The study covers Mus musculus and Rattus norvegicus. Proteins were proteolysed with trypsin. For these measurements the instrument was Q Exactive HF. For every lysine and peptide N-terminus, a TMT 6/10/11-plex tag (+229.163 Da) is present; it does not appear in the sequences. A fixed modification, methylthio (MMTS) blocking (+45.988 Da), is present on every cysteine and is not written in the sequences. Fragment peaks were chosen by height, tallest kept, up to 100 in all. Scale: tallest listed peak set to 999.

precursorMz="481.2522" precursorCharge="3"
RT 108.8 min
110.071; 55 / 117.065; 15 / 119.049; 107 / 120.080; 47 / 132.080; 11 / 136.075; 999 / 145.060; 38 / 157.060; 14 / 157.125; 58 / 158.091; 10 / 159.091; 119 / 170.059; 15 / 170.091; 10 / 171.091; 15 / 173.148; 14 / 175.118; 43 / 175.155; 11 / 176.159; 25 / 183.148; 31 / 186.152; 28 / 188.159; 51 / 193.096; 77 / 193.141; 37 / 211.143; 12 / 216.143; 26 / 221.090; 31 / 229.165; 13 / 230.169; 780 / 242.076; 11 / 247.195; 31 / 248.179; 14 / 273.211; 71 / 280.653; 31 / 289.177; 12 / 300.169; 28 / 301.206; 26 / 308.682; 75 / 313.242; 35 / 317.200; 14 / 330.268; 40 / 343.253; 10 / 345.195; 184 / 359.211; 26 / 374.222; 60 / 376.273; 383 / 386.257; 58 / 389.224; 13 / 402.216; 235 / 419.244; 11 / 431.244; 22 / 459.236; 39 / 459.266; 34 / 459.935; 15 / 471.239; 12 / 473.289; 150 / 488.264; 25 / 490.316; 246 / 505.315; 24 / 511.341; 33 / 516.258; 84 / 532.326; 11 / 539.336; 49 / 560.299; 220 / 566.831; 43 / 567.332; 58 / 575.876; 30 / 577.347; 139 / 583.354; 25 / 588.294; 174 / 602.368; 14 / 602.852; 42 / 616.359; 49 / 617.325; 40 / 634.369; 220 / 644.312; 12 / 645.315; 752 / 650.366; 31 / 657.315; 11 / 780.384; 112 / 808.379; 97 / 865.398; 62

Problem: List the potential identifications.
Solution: DGWGYGSNK (confidence 99%)

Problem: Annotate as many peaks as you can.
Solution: int. GS-CO = 117.065, immonium Y = 136.075, int. GS = 145.060, immonium W = 159.091, int. GY-CO = 193.096, int. GY = 221.090, tag ion = 230.169, y3++ = 289.177, y4-H2O++ = 308.682, a1 = 317.200, b1 = 345.195, a2 = 374.222, y1 = 376.273, b2 = 402.216, y2-NH3 = 473.289, y2 = 490.316, a3 = 560.299, y3 = 577.347, b3 = 588.294, y4-H2O = 616.359, a4 = 617.325, y4 = 634.369, b4 = 645.315, a5 = 780.384, b5 = 808.379, b6 = 865.398

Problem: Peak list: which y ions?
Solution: y1, y2, y3 and y4.

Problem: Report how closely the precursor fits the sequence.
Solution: The error is -3.8 ppm, given a calculated m/z of 481.2541.

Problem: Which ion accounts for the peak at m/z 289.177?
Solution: m/z 289.177 is assigned as y3++, that is, the last 3 residues (SNK), charge 2+.

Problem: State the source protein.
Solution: Scaffold attachment factor B1 (Safb, D3YXK2, Mus musculus), residues 818 to 826 (other genes whose proteins hold it: 1).